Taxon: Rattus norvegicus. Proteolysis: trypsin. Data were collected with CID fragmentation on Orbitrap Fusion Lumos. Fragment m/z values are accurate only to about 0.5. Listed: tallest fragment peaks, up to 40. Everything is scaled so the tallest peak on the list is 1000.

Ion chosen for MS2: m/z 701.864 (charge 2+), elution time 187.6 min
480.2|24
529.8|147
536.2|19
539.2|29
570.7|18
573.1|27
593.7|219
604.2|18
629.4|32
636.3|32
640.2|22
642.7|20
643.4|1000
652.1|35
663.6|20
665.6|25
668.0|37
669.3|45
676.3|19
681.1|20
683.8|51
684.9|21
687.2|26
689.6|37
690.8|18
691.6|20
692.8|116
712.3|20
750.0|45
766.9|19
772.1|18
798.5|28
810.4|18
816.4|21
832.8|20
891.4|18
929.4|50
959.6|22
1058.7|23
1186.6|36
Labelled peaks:
  687.2 b4
  816.4 b5
  929.4 b6
  1186.6 b8
  669.3 b4-H2O
  798.5 b5-H2O
  692.8 precursor-H2O++
Rank 1: (+229.16)-DNVEELEQVV 80%; or something else 20%